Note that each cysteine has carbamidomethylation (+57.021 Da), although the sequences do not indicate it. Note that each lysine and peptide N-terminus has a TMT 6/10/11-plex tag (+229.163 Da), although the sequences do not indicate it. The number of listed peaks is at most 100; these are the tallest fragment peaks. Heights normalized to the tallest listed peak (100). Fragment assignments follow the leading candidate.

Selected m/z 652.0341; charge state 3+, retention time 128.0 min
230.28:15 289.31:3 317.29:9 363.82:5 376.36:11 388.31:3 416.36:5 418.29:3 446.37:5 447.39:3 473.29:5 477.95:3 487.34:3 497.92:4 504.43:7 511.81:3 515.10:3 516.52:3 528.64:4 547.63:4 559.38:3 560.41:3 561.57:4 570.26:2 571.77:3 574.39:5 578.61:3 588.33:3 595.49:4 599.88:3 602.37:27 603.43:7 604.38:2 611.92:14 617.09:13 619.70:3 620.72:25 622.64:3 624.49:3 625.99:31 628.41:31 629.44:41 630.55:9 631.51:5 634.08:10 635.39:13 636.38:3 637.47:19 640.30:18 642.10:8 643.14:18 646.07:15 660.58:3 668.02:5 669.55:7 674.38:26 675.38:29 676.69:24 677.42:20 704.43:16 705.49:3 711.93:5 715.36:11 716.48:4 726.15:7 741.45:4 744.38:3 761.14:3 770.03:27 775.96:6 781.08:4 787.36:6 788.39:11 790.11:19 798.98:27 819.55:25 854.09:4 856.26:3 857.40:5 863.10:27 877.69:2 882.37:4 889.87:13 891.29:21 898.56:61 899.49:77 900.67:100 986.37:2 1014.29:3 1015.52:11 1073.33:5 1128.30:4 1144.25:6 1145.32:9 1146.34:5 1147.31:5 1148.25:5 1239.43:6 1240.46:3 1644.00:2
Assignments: y1 (376.36); y2 (504.43); y4 (704.43); y8++ (571.77); y9++ (620.72); y10++ (676.69); y11++ (741.45); y12++ (770.03); y13++ (819.55); b1 (317.29); b2 (416.36); b3 (473.29); b4 (602.37); b5 (715.36); b7 (899.49); b10++ (625.99); b11++ (669.55); b13++ (790.11); y2-NH3 (487.34); a2 (388.31); precursor-H2O+++ (646.07); b4 iso1 (603.43); y4 iso1 (705.49); b5 iso1 (716.48)
ID: SVGELPSTVESLQK and a sodium ion in place of a proton (+21.982 Da), position not fixed by the fragments, 0.90
Source protein: Cytoskeleton-associated protein 4 (CKAP4, Q07065); Observed mass: 1953.080 Da

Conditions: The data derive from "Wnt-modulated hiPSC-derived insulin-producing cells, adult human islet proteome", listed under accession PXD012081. The biological material was derived from Homo sapiens. Sample details: run type: fraction series; material: hiPSC-derived pancreatic endocrine cells and adult pancreatic islets (mixed in TMT pool); extract: basic pH reversed-phase peptide fraction. The protein sample was treated with trypsin for digestion. MS2 spectra: CID, acquired on Orbitrap Fusion. Expect fragment mass errors of up to 0.5 m/z.